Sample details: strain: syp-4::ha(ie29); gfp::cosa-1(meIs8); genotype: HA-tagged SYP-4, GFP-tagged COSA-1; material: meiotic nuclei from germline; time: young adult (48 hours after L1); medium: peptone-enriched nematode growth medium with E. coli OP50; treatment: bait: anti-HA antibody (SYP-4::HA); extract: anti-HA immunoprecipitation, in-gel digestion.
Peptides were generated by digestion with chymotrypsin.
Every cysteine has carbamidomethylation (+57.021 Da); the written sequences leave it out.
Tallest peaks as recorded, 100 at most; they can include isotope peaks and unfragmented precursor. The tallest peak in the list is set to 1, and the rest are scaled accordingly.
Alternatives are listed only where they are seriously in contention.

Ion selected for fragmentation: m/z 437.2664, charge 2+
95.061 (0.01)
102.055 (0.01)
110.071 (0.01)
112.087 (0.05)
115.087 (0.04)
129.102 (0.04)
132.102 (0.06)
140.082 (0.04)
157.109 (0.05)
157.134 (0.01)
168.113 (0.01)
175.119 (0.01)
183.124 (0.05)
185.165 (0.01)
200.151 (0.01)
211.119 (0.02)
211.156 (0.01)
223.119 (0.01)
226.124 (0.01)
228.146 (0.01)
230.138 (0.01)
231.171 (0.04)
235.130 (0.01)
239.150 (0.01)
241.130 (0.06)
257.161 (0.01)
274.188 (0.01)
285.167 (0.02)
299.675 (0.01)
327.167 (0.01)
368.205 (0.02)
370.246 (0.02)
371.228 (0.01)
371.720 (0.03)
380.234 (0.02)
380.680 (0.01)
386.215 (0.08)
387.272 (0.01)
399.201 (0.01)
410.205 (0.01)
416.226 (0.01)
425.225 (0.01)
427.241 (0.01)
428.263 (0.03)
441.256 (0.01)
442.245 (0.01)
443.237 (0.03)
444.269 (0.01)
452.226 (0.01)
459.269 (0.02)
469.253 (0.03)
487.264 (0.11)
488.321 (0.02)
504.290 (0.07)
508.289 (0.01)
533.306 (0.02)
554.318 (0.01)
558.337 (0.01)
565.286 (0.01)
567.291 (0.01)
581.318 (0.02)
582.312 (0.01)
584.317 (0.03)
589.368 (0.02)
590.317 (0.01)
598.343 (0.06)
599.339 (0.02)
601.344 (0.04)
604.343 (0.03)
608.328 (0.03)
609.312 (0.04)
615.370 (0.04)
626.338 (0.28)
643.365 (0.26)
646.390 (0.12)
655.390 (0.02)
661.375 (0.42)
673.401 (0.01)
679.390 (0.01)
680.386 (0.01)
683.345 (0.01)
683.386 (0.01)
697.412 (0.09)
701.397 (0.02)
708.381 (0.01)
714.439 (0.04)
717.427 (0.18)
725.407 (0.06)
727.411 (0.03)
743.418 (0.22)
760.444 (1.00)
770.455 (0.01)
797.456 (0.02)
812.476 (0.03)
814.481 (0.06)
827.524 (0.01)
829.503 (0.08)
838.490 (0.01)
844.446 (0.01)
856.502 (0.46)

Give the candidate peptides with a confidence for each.
RAGTTRVL, probability 0.99

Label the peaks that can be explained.
132.10 → y1 +L
231.17 → y2 +V
387.27 → y3 +R
488.32 → y4 +T
589.37 → y5 +T
646.39 → y6 +G
717.43 → y7 +A
228.15 → b2 +RA
285.17 → b3 +G
386.22 → b4 +T
487.26 → b5 +T
643.37 → b6 +R
371.72 → b7^2+ +V
370.25 → y3-NH3
211.12 → b2-NH3
368.21 → b4-H2O
469.25 → b5-H2O
235.13 → b5-H2O^2+
626.34 → b6-NH3
725.41 → b7-NH3
200.15 → a2
459.27 → a5
615.37 → a6
428.26 → precursor-H2O^2+
416.23 → int. GTTR
112.09 → imm. R-NH3